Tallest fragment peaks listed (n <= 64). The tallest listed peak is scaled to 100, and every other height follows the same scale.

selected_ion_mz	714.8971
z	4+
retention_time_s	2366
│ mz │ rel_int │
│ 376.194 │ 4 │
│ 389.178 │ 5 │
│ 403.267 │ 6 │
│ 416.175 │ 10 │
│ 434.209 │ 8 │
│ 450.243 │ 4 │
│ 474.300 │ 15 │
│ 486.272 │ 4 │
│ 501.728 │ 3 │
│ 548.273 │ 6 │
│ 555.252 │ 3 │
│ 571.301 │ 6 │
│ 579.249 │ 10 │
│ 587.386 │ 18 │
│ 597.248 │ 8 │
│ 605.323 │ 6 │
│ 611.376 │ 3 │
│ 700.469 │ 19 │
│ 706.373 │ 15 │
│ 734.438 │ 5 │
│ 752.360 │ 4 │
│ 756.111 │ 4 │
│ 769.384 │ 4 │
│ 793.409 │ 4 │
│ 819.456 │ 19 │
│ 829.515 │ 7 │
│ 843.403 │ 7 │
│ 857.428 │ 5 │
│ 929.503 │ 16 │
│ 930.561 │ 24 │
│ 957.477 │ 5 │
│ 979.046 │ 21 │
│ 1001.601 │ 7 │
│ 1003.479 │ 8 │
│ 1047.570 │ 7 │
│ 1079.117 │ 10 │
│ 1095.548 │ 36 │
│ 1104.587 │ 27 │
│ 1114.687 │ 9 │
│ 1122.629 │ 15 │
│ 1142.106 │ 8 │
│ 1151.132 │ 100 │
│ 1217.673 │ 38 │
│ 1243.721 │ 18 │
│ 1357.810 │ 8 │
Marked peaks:
403.267,y3
474.300,y4
587.386,y5
700.469,y6
734.438,y13-NH3 2+
769.384,b9-H2O
829.515,y7
929.503,y16 2+
930.561,y8
979.046,y17 2+
1001.601,y9
1079.117,y19 2+
1114.687,y10
1122.629,y20 2+
1142.106,y21-H2O 2+
1151.132,y21 2+
1243.721,y11
Candidate peptides:
- AQGLSVGSSLVEEDKLELATELLAK(+57.02)AK, probability 65%
- AQGLSVGSSLVEEDKLELATELLAKAK(+57.02), probability 5%
Precursor neutral mass: 2855.559 Da

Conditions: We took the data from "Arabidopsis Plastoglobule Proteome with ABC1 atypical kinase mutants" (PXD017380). This sample is of Arabidopsis thaliana origin. Sample conditions: strain: Col-0; time: 2.5 weeks growth; medium: soil, 16 hour photoperiod. The digest was prepared with trypsin. Analysis was carried out on Q Exactive.